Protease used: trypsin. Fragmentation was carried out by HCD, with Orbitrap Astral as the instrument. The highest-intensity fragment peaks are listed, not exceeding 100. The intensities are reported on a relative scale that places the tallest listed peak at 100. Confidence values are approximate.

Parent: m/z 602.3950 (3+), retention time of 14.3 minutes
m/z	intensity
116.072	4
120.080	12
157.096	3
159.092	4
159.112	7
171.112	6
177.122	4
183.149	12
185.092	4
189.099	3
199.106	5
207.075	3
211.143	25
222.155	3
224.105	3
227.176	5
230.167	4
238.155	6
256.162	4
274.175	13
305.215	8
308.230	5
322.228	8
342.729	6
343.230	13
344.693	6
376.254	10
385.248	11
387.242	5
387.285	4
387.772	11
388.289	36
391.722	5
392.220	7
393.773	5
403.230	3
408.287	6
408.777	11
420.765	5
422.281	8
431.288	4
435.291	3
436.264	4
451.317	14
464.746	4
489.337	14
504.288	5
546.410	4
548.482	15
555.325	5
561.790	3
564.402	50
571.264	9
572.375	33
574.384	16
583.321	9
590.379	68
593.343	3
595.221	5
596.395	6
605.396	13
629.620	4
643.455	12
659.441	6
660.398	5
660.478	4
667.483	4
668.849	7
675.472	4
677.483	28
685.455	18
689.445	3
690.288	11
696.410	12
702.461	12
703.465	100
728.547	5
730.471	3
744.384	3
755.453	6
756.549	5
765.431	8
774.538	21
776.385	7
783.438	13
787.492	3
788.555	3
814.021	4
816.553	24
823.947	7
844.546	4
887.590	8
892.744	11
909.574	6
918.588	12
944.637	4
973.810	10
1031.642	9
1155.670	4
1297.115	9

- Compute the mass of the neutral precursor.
  Mass (neutral) 1804.163 Da, computed as (m/z − 1.00728) × 3.

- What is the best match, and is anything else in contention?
  (+304.21)-ALTLIAGSPLK(+304.21)I [firm]

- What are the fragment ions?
  y2 +K(+304.21)I at 564.402; y3 +L at 677.483; y4 +P at 774.538; y4^2+ at 387.772; y5^2+ +S at 431.288; y6 +G at 918.588; b1 +(+304.21)-A at 376.254; b2 +L at 489.337; b3 +T at 590.379; b4 +L at 703.465; b5 +I at 816.553; b6 +A at 887.590; b8 +GS at 1031.642; y5-17 at 844.546; y5-18^2+ at 422.281; b3-18 at 572.375; b4-18 at 685.455; a4 at 675.472; a5 at 788.555; parent-18^3+ at 596.395; int(SP-28) at 157.096; int(PL-28) at 183.149; int(SP) at 185.092; int(PL) at 211.143; int(LI) at 227.176; int(SPLK(+304.21)) at 730.471; tag ion at 305.215

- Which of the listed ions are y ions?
  y2, y3, y4, y5 and y6.

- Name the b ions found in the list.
  b1, b2, b3, b4, b5, b6 and b8.

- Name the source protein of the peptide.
  Cullin-associated NEDD8-dissociated protein 1 (CAND1, Q86VP6), residues 631 to 642.

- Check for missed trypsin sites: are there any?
  Count: 1. Location: after K11.